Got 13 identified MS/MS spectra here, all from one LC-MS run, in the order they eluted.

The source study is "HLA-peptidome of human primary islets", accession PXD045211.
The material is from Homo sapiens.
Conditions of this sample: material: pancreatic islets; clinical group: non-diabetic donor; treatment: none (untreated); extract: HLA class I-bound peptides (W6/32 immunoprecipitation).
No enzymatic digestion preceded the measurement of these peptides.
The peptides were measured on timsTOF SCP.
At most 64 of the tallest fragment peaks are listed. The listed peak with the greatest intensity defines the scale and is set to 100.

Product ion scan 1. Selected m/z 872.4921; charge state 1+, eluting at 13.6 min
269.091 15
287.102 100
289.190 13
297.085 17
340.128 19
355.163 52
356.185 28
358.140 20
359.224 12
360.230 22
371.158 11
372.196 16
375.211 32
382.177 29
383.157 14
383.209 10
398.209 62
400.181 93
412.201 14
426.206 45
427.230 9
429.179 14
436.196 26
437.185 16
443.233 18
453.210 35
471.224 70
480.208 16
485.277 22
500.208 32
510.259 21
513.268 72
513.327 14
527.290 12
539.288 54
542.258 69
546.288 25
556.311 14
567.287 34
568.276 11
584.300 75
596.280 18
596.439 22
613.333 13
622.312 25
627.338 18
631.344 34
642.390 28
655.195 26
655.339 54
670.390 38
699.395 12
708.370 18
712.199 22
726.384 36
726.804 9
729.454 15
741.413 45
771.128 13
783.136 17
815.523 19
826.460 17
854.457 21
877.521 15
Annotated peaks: 289.190 = y3 | 360.230 = y4 | 287.102 = b3 | 400.181 = b4 | 513.268 = b5 | 584.300 = b6 | 655.339 = b7 | 726.384 = b8 | 382.177 = b4-18 | 383.157 = b4-17 | 567.287 = b6-17 | 708.370 = b8-18 | 372.196 = a4 | 485.277 = a5 | 556.311 = a6 | 854.457 = precursor-18
Top candidate: GNDIIAAAK, probability 0.95
Calculated monoisotopic mass: 871.4763 Da
Protein match: Vinculin (VCL, P18206)
Organism: Homo sapiens

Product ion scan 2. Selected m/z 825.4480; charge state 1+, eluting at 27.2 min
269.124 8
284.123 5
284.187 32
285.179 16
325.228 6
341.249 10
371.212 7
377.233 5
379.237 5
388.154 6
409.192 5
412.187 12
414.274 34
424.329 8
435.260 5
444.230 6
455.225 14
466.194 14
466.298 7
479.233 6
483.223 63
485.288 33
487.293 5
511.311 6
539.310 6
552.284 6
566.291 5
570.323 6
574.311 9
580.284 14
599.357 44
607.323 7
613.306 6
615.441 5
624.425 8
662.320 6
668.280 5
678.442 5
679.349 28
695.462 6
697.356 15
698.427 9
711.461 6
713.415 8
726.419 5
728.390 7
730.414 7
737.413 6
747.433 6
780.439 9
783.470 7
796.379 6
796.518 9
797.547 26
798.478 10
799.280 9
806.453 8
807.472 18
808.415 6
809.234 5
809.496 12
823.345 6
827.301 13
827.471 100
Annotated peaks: 414.274 = y4 | 599.357 = y6 | 728.390 = y7 | 284.123 = b3 | 412.187 = b4 | 483.223 = b5 | 580.284 = b6 | 679.349 = b7 | 325.228 = y3-18 | 466.194 = b5-17 | 662.320 = b7-17 | 455.225 = a5 | 552.284 = a6 | 808.415 = precursor-17
Top candidate: PEGQAPVK, probability 0.90
Calculated monoisotopic mass: 824.4392 Da
Protein match: Transgelin-2 (TAGLN2, P37802)
Organism: Homo sapiens

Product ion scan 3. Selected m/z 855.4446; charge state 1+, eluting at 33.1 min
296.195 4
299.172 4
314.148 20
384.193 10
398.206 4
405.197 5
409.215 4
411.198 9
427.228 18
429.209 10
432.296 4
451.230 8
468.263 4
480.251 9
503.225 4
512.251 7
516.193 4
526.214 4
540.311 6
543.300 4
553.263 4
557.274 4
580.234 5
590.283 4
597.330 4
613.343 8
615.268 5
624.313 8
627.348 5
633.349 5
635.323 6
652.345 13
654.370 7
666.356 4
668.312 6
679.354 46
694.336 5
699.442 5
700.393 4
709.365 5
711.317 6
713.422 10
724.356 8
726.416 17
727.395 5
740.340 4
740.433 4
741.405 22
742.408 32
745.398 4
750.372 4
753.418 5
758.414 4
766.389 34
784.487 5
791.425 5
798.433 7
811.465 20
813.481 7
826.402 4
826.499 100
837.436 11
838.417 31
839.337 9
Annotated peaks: 314.148 = y3 | 427.228 = y4 | 540.311 = y5 | 627.348 = y6 | 741.405 = y7 | 429.209 = b5 | 679.354 = b7 | 766.389 = b8 | 409.215 = y4-18 | 724.356 = y7-17 | 411.198 = b5-18 | 837.436 = precursor-18 | 838.417 = precursor-17
Top candidate: GGNSILHSA, probability 0.98
Calculated monoisotopic mass: 854.4246 Da
Protein match: Syntaxin-binding protein 6 (STXBP6, Q8NFX7)
Organism: Homo sapiens

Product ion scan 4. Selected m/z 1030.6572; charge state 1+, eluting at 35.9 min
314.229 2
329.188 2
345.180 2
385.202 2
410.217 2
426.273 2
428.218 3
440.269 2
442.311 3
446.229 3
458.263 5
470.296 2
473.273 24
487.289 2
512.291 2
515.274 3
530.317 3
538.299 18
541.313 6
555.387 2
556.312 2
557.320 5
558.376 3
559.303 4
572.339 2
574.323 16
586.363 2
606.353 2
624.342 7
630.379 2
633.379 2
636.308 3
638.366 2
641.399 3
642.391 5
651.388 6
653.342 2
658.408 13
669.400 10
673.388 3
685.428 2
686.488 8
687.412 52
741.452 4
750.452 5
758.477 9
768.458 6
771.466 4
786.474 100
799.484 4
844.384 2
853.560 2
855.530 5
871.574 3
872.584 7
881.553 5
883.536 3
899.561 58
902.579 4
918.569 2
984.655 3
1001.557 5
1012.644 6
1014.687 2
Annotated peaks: 686.488 = y6 | 902.579 = y8 | 345.180 = b3 | 473.273 = b4 | 574.323 = b5 | 687.412 = b6 | 786.474 = b7 | 899.561 = b8 | 556.312 = b5-18 | 669.400 = b6-18 | 768.458 = b7-18 | 881.553 = b8-18 | 758.477 = a7 | 871.574 = a8 | 1012.644 = precursor-18 | 442.311 = internal-KTLV | 446.229 = internal-TDKT | 458.263 = internal-DKTL
Top candidate: KTDKTLVLL, probability 0.95
Calculated monoisotopic mass: 1029.6434 Da
Protein match: Profilin-1 (PFN1, P07737)
Organism: Homo sapiens

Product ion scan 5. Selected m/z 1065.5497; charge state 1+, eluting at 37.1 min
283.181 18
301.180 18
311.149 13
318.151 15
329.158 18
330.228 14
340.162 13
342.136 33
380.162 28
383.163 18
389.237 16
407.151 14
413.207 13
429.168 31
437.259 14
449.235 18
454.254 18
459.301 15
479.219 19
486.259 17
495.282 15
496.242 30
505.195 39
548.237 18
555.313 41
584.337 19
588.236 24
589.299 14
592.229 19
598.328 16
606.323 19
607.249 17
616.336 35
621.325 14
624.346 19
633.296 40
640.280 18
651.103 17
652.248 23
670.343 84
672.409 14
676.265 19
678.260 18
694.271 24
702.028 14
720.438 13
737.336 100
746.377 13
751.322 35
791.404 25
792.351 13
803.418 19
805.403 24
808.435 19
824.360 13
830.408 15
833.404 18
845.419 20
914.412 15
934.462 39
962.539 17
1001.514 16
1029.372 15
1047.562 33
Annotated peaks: 640.280 = y5 | 737.336 = y6 | 824.360 = y7 | 555.313 = b5 | 670.343 = b6 | 833.404 = b7 | 934.462 = b8 | 805.403 = a7 | 429.168 = internal-SPED | 505.195 = internal-PEDY
Top candidate: KLSPEDYTL, probability 0.95
Calculated monoisotopic mass: 1064.5390 Da
Protein match: Cathepsin D (CTSD, P07339)
Organism: Homo sapiens

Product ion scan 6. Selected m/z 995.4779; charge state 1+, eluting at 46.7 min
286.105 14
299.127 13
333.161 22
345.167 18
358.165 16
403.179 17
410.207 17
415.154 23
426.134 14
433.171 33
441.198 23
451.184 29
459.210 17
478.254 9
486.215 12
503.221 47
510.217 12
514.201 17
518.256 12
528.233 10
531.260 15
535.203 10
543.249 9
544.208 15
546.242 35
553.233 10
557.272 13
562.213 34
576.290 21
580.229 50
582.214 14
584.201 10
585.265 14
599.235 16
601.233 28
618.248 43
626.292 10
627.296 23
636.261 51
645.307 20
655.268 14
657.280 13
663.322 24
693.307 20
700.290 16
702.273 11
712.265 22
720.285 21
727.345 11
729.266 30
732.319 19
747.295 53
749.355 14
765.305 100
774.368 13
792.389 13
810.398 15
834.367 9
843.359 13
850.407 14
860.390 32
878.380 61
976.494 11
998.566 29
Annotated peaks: 576.290 = y5 | 663.322 = y6 | 810.398 = y7 | 333.161 = b3 | 636.261 = b6 | 765.305 = b7 | 878.380 = b8 | 645.307 = y6-18 | 792.389 = y7-18 | 503.221 = b5-18 | 618.248 = b6-18 | 747.295 = b7-18 | 860.390 = b8-18 | 850.407 = a8 | 358.165 = internal-DEL | 451.184 = internal-FSTD | 459.210 = internal-TDEL
Top candidate: GQFSTDELV, probability 0.98
Calculated monoisotopic mass: 994.4607 Da

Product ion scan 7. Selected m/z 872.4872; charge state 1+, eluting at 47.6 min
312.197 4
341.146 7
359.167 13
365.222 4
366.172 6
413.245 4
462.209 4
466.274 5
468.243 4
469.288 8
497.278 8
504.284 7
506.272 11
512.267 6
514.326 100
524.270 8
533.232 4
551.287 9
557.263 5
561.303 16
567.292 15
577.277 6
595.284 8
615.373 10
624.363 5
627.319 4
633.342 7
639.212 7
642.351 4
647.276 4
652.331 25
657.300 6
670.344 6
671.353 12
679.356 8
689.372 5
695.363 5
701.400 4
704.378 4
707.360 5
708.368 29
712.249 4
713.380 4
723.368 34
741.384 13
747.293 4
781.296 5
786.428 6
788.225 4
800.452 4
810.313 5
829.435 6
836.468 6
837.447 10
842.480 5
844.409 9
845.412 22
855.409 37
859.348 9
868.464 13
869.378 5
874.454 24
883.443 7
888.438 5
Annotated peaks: 514.326 = y5 | 615.373 = y6 | 670.344 = b6 | 741.384 = b7 | 551.287 = b5-18 | 652.331 = b6-18 | 723.368 = b7-18 | 642.351 = a6 | 713.380 = a7 | 312.197 = internal-TPL | 413.245 = internal-TPLT
Top candidate: EQTPLTAL, probability 0.90
Calculated monoisotopic mass: 871.4651 Da
Likely co-fragmented peptide: SPQGPGALF, charge 1, m/z 873.45; its peaks: 504.284 = y5 | 561.303 = y6 | 595.284 = b7 | 689.372 = y7 | 708.368 = b8 | 786.428 = y8

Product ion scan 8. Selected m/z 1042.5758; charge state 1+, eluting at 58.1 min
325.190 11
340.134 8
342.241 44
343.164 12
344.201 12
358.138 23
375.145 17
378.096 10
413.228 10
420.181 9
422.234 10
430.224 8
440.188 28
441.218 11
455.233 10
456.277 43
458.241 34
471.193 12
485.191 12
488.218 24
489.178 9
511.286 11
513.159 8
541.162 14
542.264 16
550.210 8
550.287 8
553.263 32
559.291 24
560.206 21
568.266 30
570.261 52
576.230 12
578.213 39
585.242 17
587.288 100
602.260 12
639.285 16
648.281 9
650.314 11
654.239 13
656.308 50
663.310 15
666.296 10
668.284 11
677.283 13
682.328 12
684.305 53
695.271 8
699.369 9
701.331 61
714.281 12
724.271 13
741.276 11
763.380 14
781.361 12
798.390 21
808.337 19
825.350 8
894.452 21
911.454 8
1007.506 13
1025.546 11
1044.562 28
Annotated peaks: 342.241 = y3 | 456.277 = y4 | 699.369 = y6 | 344.201 = b3 | 458.241 = b4 | 587.288 = b5 | 701.331 = b6 | 798.390 = b7 | 911.454 = b8 | 682.328 = y6-17 | 441.218 = b4-17 | 570.261 = b5-17 | 684.305 = b6-17 | 781.361 = b7-17 | 894.452 = b8-17 | 559.291 = a5 | 1025.546 = precursor-17 | 325.190 = internal-NPL | 343.164 = internal-VNE | 358.138 = internal-NEN
Top candidate: MLVNENPLL, probability 0.99
Calculated monoisotopic mass: 1041.5529 Da
Protein match: Ankyrin repeat and MYND domain-containing protein 2 (ANKMY2, Q8IV38)
Organism: Homo sapiens

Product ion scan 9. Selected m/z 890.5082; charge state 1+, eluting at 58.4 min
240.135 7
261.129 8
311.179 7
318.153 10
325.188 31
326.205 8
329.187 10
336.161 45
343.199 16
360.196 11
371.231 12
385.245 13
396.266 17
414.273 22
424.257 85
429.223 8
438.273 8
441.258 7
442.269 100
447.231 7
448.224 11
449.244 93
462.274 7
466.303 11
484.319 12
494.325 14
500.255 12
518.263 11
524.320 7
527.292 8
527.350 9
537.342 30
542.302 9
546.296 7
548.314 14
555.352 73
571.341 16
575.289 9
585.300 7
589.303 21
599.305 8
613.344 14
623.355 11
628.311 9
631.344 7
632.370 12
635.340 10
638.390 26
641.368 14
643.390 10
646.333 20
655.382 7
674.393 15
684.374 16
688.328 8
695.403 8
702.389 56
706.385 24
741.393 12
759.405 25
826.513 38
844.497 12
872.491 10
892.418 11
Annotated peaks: 336.161 = y3 | 449.244 = y4 | 548.314 = y5 | 635.340 = y6 | 706.385 = y7 | 343.199 = b4 | 442.269 = b5 | 555.352 = b6 | 702.389 = b7 | 759.405 = b8 | 318.153 = y3-18 | 385.245 = y4-64 | 484.319 = y5-64 | 571.341 = y6-64 | 325.188 = b4-18 | 424.257 = b5-18 | 537.342 = b6-18 | 638.390 = b7-64 | 684.374 = b7-18 | 695.403 = b8-64 | 741.393 = b8-18 | 414.273 = a5 | 527.350 = a6 | 674.393 = a7 | 826.513 = precursor-64 | 872.491 = precursor-18 | 261.129 = internal-IM(+15.99) | 360.196 = internal-VIM(+15.99) | 371.231 = internal-LASV | 447.231 = internal-SVIM(+15.99)
Top candidate: ALASVIM(+15.99)GL, probability 0.99
Calculated monoisotopic mass: 889.4943 Da

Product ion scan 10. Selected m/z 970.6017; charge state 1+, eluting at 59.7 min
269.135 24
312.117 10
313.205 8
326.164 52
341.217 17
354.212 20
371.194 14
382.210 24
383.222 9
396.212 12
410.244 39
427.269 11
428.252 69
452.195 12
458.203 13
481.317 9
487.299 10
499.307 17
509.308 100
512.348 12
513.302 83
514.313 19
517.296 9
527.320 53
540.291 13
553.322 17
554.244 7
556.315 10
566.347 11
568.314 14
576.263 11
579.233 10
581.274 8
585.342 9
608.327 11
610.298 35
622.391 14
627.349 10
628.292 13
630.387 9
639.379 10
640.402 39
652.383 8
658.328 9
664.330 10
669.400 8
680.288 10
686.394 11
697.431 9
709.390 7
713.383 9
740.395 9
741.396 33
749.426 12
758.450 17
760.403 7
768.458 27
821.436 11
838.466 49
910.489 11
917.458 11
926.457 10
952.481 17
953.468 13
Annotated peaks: 630.387 = y6 | 758.450 = y7 | 341.217 = b3 | 428.252 = b4 | 527.320 = b5 | 640.402 = b6 | 768.458 = b7 | 427.269 = y4-17 | 741.396 = y7-17 | 410.244 = b4-18 | 509.308 = b5-18 | 622.391 = b6-18
Top candidate: VIQSVLQAI, probability 0.98
Calculated monoisotopic mass: 969.5859 Da
Protein match: Cytoplasmic FMR1-interacting protein 1 (CYFIP1, Q7L576)
Organism: Homo sapiens

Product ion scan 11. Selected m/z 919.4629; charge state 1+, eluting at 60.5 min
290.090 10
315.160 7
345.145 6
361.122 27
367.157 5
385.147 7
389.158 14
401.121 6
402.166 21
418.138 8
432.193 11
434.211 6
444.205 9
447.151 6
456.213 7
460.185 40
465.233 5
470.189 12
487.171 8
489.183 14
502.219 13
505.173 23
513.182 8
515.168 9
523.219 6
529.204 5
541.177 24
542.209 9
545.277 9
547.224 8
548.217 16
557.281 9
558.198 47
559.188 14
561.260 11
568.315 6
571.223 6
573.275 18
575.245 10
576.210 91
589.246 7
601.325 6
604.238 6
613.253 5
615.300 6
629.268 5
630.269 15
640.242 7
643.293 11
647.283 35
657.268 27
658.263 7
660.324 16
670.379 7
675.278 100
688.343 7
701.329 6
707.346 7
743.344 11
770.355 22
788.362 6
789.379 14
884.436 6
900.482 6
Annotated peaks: 402.166 = b4 | 505.173 = b5 | 576.210 = b6 | 675.278 = b7 | 788.362 = b8 | 558.198 = b6-18 | 559.188 = b6-17 | 657.268 = b7-18 | 770.355 = b8-18 | 548.217 = a6 | 647.283 = a7 | 361.122 = internal-ADCA | 418.138 = internal-QADC | 658.263 = b7-18 isotope
Top candidate: SQADCAVLI, probability 0.95
Calculated monoisotopic mass: 918.4481 Da

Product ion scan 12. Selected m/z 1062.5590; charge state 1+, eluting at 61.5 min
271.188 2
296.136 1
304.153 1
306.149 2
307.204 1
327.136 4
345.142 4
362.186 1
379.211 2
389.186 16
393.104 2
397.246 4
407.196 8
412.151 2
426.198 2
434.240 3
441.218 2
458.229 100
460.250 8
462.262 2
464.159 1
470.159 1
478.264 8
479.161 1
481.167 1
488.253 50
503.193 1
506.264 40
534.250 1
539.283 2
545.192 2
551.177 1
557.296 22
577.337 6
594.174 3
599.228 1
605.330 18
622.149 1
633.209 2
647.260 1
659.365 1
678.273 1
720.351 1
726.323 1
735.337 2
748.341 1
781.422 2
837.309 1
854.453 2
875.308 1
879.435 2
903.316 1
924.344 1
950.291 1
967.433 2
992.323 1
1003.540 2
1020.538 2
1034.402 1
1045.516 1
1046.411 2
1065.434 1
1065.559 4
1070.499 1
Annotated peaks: 304.153 = y3 | 458.229 = y5 | 557.296 = y6 | 306.149 = b3 | 407.196 = b4 | 506.264 = b5 | 605.330 = b6 | 539.283 = y6-18 | 488.253 = b5-18 | 478.264 = a5 | 577.337 = a6 | 1045.516 = precursor-17 | 327.136 = internal-PGGD | 397.246 = internal-PTVV
Top candidate: (-17.03)-QPPTVVPGGDL, probability 0.99
Calculated monoisotopic mass: 1061.5393 Da

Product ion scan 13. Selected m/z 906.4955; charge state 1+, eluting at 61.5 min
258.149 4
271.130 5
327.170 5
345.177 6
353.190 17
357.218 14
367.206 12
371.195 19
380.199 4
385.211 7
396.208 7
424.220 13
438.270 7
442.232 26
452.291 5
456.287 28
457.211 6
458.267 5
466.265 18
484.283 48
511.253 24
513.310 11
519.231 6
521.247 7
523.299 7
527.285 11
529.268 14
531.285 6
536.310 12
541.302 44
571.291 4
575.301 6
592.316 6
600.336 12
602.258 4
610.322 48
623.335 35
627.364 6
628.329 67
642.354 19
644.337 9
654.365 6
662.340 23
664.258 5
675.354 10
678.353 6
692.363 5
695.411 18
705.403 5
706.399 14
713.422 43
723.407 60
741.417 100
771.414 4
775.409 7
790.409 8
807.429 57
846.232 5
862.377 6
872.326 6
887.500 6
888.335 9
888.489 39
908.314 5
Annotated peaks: 536.310 = y5 | 623.335 = y6 | 807.429 = y8 | 371.195 = b4 | 484.283 = b5 | 541.302 = b6 | 628.329 = b7 | 741.417 = b8 | 692.363 = y7-18 | 353.190 = b4-18 | 466.265 = b5-18 | 610.322 = b7-18 | 723.407 = b8-18 | 456.287 = a5 | 513.310 = a6 | 600.336 = a7 | 713.422 = a8 | 888.489 = precursor-18 | 258.149 = internal-SLG | 345.177 = internal-SSLG | 385.211 = internal-PSSL | 442.232 = internal-PSSLG | 529.268 = internal-PSSLGS
Top candidate: VPSSLGSLF, probability 0.98
Calculated monoisotopic mass: 905.4858 Da
Protein match: Armadillo repeat-containing X-linked protein 3 (ARMCX3, Q9UH62)
Organism: Homo sapiens